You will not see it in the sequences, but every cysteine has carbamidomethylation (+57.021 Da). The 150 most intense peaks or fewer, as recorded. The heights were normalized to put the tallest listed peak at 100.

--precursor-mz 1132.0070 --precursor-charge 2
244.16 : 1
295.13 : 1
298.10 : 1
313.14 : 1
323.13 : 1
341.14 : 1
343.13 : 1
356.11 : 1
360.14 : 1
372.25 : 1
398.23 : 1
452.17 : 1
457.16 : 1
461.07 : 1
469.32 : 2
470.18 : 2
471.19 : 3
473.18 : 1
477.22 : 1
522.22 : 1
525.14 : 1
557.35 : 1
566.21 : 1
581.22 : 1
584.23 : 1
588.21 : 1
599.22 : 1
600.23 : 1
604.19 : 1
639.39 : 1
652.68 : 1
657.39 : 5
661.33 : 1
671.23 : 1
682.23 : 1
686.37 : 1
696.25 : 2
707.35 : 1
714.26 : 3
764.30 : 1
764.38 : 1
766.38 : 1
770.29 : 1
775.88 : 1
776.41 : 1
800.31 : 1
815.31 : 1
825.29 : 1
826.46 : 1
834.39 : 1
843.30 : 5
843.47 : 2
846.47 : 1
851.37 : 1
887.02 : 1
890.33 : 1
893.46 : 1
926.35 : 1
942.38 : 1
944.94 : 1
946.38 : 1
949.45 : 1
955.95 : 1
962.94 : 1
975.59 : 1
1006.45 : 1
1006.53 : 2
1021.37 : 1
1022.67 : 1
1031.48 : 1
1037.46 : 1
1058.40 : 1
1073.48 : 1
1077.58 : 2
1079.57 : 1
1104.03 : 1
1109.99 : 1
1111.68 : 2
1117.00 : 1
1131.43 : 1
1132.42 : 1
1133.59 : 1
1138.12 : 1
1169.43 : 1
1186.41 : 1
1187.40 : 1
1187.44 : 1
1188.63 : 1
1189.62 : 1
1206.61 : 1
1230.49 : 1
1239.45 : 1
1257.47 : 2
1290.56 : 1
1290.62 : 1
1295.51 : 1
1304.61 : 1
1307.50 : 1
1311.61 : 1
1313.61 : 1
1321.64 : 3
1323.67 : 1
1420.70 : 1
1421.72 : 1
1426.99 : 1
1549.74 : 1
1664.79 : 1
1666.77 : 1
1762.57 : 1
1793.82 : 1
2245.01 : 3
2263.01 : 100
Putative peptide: [Gln->pyro-Glu]-QQTEEDEVDEAYWTSPKPK, 0.99
Molecular formula: C99H143N23O38
Precursor mass error: +1.3 ppm
Intensity explained: 80%
Bond coverage: 13 of 18
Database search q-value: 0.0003
Order not shown by the fragments: Q1-T3, T14-S15, K17-K19
Identified fragments: 2263.01: precursor | 657.39: y6 | 843.30: b7 | 714.26: b6 | 1321.64: y11 | 843.47: y7 | 1006.53: y8 | 1077.58: y9 | 469.32: y4 | 470.18: b4 | 696.25: b6-H2O | 1257.47: b11 | 942.38: b8 | 323.13: b3-H2O | 452.17: b4-H2O | 1664.79: y14 | 825.29: b7-H2O | 1793.82: y15 | 1206.61: y10 | 815.31: a7 | 826.46: y7-NH3 | 581.22: b5-H2O | 599.22: b5 | 341.14: b3 | 639.39: y6-H2O | 766.38: y13-H2O^2+ | 1420.70: y12 | 661.33: y11^2+ | 1169.43: b10-NH3 | 1304.61: y11-NH3 | 1549.74: y13 | 1239.45: b11-H2O | 372.25: y3

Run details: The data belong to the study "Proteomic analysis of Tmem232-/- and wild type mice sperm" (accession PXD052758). The sample is from Mus musculus. Sample details: material: sperm from caudal epididymis; time: 8 weeks old; multiplexed genotypes: Tmem232 knockout and wild type. The proteins were cleaved with trypsin. Mass spectrometer: timsTOF Pro. These are deconvoluted peaks, so an ion of higher charge, the precursor included, can appear at its 1+ m/z.